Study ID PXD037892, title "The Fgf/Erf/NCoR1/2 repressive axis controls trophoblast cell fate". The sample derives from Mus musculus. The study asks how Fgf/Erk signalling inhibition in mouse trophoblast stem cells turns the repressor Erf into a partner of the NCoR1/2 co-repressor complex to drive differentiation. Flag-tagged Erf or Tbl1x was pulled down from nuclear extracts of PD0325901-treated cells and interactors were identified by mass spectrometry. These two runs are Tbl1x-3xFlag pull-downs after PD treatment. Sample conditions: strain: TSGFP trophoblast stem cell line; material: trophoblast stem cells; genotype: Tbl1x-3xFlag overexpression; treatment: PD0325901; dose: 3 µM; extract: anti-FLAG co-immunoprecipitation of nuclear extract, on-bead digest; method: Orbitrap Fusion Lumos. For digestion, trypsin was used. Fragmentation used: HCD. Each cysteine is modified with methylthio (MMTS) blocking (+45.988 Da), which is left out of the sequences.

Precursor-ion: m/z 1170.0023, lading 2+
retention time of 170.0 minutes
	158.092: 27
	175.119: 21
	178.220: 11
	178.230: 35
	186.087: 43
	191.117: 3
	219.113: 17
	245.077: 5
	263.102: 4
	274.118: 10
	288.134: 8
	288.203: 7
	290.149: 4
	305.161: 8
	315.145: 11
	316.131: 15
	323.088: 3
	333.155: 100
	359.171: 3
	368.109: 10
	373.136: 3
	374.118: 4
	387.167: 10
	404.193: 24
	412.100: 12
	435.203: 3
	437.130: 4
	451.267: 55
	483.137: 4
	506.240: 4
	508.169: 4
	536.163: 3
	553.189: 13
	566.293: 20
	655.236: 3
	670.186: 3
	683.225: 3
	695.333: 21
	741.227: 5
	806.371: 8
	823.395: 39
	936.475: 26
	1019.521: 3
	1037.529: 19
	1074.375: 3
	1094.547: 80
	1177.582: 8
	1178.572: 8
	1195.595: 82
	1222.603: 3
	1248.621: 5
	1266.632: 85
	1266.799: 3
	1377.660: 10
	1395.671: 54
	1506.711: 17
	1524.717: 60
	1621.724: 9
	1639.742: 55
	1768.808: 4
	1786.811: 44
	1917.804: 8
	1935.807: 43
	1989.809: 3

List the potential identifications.
NAFACFDEEATGTIQEDYLR - 99%

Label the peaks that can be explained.
175.119	y1
288.203	y2
451.267	y3
566.293	y4
695.333	y5
823.395	y6
936.475	y7
1037.529	y8
1094.547	y9
1195.595	y10
1266.632	y11
1395.671	y12
1524.717	y13
1639.742	y14
1786.811	y15
1935.807	y16
186.087	b2
333.155	b3
404.193	b4
553.189	b5
806.371	y6-NH3
1019.521	y8-H2O
1177.582	y10-H2O
1178.572	y10-NH3
1248.621	y11-H2O
1377.660	y12-H2O
1506.711	y13-H2O
1621.724	y14-H2O
1768.808	y15-H2O
1917.804	y16-H2O
1989.809	y17-NH3
315.145	b3-H2O
316.131	b3-NH3
387.167	b4-NH3
536.163	b5-NH3
683.225	b6-NH3
158.092	a2
305.161	a3
191.117	int. AF-CO
219.113	int. AF
245.077	int. DE
263.102	int. FD
290.149	int. AFA
368.109	int. FAC
373.136	int. QED
374.118	int. DEE
412.100	int. CFD
483.137	int. ACFD

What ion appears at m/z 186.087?
The peak at m/z 186.087 is assigned to b2, which represents the first 2 residues (NA), charge 1+.

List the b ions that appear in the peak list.
b2, b3, b4 and b5.

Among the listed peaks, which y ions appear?
y1, y2, y3, y4, y5, y6, y7, y8, y9, y10, y11, y12, y13, y14, y15 and y16.